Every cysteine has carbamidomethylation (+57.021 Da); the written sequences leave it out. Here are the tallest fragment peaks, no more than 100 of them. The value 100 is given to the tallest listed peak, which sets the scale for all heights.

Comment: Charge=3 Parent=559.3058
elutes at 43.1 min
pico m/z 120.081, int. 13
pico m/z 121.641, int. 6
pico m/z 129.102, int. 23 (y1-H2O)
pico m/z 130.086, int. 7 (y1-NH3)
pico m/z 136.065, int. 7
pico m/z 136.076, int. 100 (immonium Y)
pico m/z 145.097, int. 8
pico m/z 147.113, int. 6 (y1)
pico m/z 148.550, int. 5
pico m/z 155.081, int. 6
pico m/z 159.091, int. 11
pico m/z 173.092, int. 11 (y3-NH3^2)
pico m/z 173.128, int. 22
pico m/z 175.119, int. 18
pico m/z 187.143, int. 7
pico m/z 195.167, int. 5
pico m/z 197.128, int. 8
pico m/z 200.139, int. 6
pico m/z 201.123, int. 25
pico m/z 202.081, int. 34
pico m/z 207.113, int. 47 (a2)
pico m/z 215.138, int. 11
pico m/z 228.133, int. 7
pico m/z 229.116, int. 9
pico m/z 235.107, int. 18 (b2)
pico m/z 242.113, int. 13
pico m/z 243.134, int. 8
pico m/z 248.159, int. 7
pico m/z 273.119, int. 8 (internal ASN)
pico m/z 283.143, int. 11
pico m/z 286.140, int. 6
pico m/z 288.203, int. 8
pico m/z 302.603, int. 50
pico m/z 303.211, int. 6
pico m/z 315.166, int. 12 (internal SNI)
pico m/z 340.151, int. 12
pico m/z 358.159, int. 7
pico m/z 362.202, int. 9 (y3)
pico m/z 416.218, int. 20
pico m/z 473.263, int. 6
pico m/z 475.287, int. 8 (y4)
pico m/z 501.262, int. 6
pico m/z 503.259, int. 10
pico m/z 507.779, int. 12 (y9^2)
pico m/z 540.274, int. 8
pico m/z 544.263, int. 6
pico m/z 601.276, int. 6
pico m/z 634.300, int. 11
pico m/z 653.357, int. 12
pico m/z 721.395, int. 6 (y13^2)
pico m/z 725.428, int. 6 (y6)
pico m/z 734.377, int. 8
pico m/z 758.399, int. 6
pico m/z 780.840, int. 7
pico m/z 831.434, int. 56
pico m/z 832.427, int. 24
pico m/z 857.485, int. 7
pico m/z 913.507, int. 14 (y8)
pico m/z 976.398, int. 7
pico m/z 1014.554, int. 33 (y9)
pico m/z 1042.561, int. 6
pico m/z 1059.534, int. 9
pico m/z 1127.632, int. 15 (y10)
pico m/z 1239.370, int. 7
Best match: YASNIITTSHLLSQK
Chance of being right: 99%
Mods: none; Backbone bonds with an ion: 8 of 14; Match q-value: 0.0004; Species: Aspergillus brasiliensis; Neutral mass: 1674.896 Da; Stretches of unproven order: Y1-A2, S3-I5, T8-S9, H10-L11, S13-Q14

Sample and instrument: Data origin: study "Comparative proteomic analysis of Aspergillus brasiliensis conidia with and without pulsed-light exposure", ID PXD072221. Sample: Aspergillus brasiliensis CBS 101740. Conditions of this sample: strain: CBS 101740; material: conidia; treatment: untreated control; dose: 0 J/cm2. The digestion used trypsin. Tandem mass spectra were obtained on Q Exactive HF.